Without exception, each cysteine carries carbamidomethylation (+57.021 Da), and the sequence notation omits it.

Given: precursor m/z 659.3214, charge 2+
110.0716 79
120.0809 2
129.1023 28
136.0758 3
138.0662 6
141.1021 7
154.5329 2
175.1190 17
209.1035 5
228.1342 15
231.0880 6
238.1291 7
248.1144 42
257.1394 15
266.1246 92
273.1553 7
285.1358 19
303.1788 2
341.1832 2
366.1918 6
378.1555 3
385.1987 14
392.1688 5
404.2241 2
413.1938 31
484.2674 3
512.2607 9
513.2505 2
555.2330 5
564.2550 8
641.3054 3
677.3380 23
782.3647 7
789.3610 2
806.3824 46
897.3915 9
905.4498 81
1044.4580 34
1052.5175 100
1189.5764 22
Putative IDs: {"GAHFVELCTQR": 0.99}
Modifications: only the fixed ones | Chemical formula: C56H88N18O17S | Precursor mass error: -1.0 ppm | Backbone bonds with an ion: 9 of 10 | Precursor neutral mass: 1316.628 Da | Order taken from the database: G1-A2
Assigned peaks: 110.0716 = immonium H; 120.0809 = immonium F; 175.1190 = y1; 209.1035 = int AH; 238.1291 = a3; 248.1144 = b3-H2O; 257.1394 = int HF-CO; 266.1246 = b3; 285.1358 = int HF; 303.1788 = y2; 385.1987 = a4; 404.2241 = y3; 413.1938 = b4; 484.2674 = a5; 512.2607 = b5; 564.2550 = y4; 641.3054 = b6; 677.3380 = y5; 789.3610 = y6-NH3; 806.3824 = y6; 905.4498 = y7; 1052.5175 = y8; 1189.5764 = y9

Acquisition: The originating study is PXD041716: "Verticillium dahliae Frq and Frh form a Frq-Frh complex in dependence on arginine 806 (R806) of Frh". Sample source (organism): Verticillium dahliae JR2. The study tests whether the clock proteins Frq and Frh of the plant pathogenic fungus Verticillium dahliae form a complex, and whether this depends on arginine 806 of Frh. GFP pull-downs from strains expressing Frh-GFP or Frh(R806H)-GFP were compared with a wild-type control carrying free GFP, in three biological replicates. Experimental condition: strain: JR2; material: mycelium; medium: simulated xylem medium; time: 2 days; extract: GFP pull-down eluate. Peptides were produced with trypsin as the protease. The instrument was Q Exactive HF. Fragment peaks have been charge-reduced to 1+ wherever their charge could be determined.